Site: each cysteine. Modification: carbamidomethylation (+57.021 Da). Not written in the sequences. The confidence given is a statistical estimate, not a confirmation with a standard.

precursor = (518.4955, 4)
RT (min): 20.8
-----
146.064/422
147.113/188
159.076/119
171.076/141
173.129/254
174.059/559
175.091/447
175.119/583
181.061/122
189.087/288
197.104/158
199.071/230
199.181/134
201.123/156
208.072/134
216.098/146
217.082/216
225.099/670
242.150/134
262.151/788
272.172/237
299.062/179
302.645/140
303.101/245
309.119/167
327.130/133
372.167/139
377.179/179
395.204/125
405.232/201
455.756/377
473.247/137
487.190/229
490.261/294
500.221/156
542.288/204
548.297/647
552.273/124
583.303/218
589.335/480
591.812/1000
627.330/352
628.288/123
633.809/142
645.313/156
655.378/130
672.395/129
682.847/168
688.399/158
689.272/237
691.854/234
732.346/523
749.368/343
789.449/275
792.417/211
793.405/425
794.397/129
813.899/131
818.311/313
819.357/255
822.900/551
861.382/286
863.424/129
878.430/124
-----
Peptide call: AMSHFDEASGQTHLMRPR
Assignment confidence: 99%
Competing matches: none found
Calculated monoisotopic mass: 2069.9524 Da
Error: +0.3 ppm
Intensity explained: 40%
Bonds covered: 11 of 17
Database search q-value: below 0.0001
Source protein: Expressed conserved protein (EmuJ_000224500, A0A087W1K5)
Residues: 33-50
Residues whose order the peaks leave open: A1-H4, G10-Q11, L14-R16
Fragment matches:
175.119 → y1
272.172 → y2
672.395 → y5
405.232 → y6++
455.756 → y7++
548.297 → y9++
591.812 → y10++
627.330 → y11++
691.854 → y12++
749.368 → y13++
822.900 → y14++
689.272 → b6
818.311 → b7
542.288 → y4-NH3
583.303 → y10-NH3++
682.847 → y12-H2O++
813.899 → y14-H2O++
175.091 → a2
216.098 → int(ASG)
372.167 → int(SHF)
487.190 → int(SHFD)
Probable second peptide in the scan: KEHPNGVTVVLDSR/3 at m/z 517.61, with y2 262.151, y3 377.179, b3 395.204, y4 490.261, y5 589.335, y6 688.399, y7 789.449

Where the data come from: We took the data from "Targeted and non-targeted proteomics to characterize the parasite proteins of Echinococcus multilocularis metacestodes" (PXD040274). Organism: Echinococcus multilocularis. Conditions of this sample: material: metacestode vesicle tissue; method: nanoLC C18, Q Exactive, data-dependent label-free. The digesting enzyme was trypsin. Precursors were fragmented using HCD.